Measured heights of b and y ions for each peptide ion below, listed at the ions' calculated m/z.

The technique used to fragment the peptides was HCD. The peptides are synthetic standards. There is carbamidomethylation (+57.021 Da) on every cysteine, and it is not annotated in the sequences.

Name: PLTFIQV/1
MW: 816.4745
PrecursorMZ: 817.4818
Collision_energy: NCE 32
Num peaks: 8
211.144 52 b2
246.145 18 y2
312.192 100 b3
359.229 6 y3
459.260 88 b4
506.297 2 y4
572.344 22 b5
700.403 8 b6

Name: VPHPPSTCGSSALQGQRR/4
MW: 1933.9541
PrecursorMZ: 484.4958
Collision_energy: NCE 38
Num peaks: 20
175.119 28 y1
197.128 4 b2
322.683 6 y5(2+)
334.187 19 b3
379.225 10 y6(2+)
414.744 14 y7(2+)
431.240 6 b4
458.260 30 y8(2+)
501.776 22 y9(2+)
516.300 5 y4
530.286 100 y10(2+)
534.599 8 y15(3+)
610.302 52 y11(2+)
615.325 10 b6
644.359 2 y5
660.826 12 y12(2+)
704.341 11 y13(2+)
716.373 4 b7
752.868 22 y14(2+)
801.394 41 y15(2+)

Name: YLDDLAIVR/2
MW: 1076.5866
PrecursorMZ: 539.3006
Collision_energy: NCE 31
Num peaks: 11
175.119 7 y1
274.187 4 y2
277.155 15 b2
387.271 7 y3
392.182 5 b3
458.309 20 y4
507.209 4 b4
571.393 19 y5
686.420 19 y6
801.446 100 y7
914.531 18 y8

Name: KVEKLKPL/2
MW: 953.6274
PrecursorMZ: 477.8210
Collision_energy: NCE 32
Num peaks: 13
228.171 5 b2
229.155 100 y2
357.213 9 b3
357.250 8 y3
363.747 3 b6(2+)
364.239 2 y6(2+)
412.274 7 b7(2+)
413.773 2 y7(2+)
485.308 9 b4
598.392 28 b5
726.487 20 b6
727.471 26 y6
826.540 12 y7